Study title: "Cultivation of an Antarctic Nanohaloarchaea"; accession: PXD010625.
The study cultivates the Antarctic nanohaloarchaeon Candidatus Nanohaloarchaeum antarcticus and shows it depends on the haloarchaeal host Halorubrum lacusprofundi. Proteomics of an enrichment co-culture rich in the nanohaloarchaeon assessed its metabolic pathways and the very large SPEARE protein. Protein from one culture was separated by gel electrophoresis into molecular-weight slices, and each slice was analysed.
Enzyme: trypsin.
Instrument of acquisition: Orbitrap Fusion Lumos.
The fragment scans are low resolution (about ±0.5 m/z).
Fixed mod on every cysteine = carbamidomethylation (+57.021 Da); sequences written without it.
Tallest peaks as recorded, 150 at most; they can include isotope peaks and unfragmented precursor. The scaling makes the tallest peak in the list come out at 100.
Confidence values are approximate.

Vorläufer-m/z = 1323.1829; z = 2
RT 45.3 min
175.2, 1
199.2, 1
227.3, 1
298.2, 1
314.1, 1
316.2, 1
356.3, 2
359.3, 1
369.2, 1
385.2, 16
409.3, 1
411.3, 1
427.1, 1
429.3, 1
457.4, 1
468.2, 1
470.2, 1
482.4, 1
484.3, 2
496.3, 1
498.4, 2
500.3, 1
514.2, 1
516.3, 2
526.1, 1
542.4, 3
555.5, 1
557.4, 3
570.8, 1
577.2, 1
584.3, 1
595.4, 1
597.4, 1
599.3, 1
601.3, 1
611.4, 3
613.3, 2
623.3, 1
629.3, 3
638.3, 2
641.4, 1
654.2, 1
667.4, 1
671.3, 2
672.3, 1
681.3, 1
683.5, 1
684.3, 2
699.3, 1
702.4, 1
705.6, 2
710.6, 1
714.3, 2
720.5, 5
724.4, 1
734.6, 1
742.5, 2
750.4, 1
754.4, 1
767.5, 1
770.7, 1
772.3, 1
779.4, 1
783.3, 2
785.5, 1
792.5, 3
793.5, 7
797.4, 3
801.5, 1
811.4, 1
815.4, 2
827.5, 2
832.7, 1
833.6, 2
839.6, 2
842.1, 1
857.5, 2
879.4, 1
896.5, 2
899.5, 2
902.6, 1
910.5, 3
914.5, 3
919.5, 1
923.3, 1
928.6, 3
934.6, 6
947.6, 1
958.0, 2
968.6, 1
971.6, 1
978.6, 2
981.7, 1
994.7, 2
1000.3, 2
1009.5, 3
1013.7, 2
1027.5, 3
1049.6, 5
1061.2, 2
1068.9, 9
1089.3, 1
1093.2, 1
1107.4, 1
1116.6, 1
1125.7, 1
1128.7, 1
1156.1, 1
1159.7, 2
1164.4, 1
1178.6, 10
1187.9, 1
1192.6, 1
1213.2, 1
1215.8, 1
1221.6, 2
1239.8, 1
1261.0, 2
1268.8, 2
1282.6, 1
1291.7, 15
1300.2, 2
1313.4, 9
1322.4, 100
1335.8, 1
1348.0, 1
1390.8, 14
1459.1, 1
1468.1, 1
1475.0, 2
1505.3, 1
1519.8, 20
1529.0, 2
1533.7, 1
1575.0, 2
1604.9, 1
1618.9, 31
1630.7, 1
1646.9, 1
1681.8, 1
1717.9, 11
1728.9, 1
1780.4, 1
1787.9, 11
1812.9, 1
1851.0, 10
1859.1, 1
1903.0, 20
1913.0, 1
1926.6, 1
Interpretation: LLEADSIDAVVEVLEDTIYGDPLR
Estimated probability: 99%
Modified residues: none
Bonds covered: 20 of 23
Order not shown by the fragments: A4-D5, P22-L23
Interpreted peaks:
175.2 → y1
199.2 → a2
227.3 → b2
356.3 → b3
385.2 → y3
409.3 → b4-H2O
482.4 → y4-H2O
500.3 → y4
542.4 → b5
557.4 → y5
601.3 → a6
611.4 → b6-H2O
629.3 → b6
702.4 → y6-H2O
720.5 → y6
724.4 → b7-H2O
742.5 → b7
833.6 → y7
839.6 → b8-H2O
857.5 → b8
910.5 → b9-H2O
928.6 → b9
934.6 → y8
1009.5 → b10-H2O
1027.5 → b10
1049.6 → y9
1178.6 → y10
1291.7 → y11
1390.8 → y12
1519.8 → y13
1618.9 → y14
1717.9 → y15
1812.9 → b17